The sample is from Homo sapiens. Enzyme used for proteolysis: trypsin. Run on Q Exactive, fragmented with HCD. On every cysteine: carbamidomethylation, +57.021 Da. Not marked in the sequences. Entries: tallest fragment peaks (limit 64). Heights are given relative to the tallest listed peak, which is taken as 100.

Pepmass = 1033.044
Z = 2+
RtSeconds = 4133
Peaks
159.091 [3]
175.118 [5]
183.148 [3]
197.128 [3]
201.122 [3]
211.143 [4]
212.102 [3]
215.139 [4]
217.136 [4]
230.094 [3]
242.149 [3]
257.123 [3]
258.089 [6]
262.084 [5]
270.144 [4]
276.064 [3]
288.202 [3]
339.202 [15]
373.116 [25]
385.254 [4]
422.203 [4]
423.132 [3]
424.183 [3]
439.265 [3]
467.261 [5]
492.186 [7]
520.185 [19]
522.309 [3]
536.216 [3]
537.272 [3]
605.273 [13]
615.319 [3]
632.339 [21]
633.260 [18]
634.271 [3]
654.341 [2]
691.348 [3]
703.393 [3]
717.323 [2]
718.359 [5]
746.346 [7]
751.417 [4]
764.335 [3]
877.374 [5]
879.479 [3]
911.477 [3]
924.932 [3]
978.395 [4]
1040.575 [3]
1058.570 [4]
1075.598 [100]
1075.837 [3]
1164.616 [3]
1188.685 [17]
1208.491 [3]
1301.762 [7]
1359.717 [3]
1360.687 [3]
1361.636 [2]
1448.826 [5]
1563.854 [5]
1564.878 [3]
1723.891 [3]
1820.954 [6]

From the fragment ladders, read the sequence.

The precursor ion at m/z 1033.044 carries charge 2+, so its neutral mass is 2064.073 Da.

Reading from the C-terminal end, the y series starts at water plus a proton (19.018):
y1 175.118: +156.100 = R
y2 288.202: +113.084 = L/I
y3 385.254: +97.052 = P
y4 522.309: +137.055 = H
y6 751.417: +229.108 = possibly Q + T (order not shown)
y7 879.479: +128.062 = Q
y9 1075.598: +196.119 = possibly P + V (order not shown)
y10 1188.685: +113.087 = L/I
y11 1301.762: +113.077 = L/I
y12 1448.826: +147.064 = F
y13 1563.854: +115.028 = D
y14 1723.891: +160.037 = C(+57.02)
y15 1820.954: +97.063 = P
Remaining mass between the last y ion and MH+: 244.13 = possibly F + P, or L/I + M (order not shown)

What the steps support is [244.13]PCDFLL[196.119]Q[229.108]HPLR; they leave the rest open. Mass does not tell L from I, so L stands for either.

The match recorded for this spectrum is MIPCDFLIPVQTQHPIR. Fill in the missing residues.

Gap 244.13 -> MI (244.125)
Gap 196.119 -> PV (196.121)
Gap 229.108 -> TQ (229.106)
Calculated mass 2064.065 Da; observed 2064.073 Da.

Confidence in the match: 99%
Ion assignments:
1075.598: y9
373.116: int PCD
520.185: int PCDF
1188.685: y10
746.346: int PCDFLI
1301.762: y11
1820.954: y15
1563.854: y13
1448.826: y12
175.118: y1
751.417: y6
1058.570: y9-NH3
385.254: y3
217.136: a2
691.348: int PVQTQH
423.132: int CDF
879.479: y7
536.216: int CDFL
1723.891: y14
288.202: y2
522.309: y4